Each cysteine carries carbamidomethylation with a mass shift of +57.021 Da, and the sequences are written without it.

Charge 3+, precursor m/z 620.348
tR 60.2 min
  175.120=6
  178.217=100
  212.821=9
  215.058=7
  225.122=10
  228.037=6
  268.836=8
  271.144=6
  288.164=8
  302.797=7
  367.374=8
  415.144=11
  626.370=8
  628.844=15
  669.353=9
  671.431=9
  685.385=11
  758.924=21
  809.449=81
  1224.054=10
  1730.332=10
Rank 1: LQTFLSK[+114.0429]RPMPLSAR
P(correct): 90%
Modifications: a diglycine remnant of ubiquitin on K7
Formula: C82H139N25O22S
Theoretical neutral mass: 1858.0247 Da
Cleavages seen: 5 of 14
Taxon: Homo sapiens
Order taken from the database: L1-Q2, S6-A14
Assigned peaks:
809.45	y13++
758.92	y12++
628.84	y10++
685.39	y11++
225.12	b2-NH3+
175.12	y1+

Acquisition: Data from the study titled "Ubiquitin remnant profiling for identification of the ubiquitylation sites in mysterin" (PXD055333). This sample is of Homo sapiens origin. Enzyme used for proteolysis: trypsin. Spectra were acquired by HCD fragmentation; the instrument was Orbitrap Fusion Lumos.